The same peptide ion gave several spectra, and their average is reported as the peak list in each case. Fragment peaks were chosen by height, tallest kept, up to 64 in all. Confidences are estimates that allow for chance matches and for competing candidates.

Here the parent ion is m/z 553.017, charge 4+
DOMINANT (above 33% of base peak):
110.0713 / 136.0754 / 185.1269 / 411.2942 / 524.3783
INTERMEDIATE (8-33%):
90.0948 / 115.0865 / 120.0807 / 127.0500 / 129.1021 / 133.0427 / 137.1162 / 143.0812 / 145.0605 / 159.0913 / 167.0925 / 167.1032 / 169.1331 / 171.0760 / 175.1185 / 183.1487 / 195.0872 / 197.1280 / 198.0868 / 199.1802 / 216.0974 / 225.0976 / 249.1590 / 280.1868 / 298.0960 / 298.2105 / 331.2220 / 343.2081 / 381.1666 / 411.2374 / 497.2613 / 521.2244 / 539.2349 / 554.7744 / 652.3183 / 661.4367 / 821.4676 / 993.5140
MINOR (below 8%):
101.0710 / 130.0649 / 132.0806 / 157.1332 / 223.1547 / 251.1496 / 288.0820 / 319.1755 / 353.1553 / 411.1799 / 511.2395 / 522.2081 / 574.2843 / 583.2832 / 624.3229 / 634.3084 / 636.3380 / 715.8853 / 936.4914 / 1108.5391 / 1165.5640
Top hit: WGHSAIVN(deam)TSGN(deam)GDC(cam)HIILR
Match confidence: possible, 55%
What each peak is: H immonium at 110.0713, b5 at 539.2349, b6 at 652.3183, W immonium at 159.0913, b5-H2O at 521.2244, y1 at 175.1185, C(cam) immonium at 133.0427, b3 at 381.1666, a6 at 624.3229, b6-H2O at 634.3084, int. GHSA at 353.1553, int. C(cam)HI at 411.1799, a5 at 511.2395, int. N(deam)GD at 288.0820

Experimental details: The biological material was derived from Escherichia coli. The fragmentation method was HCD.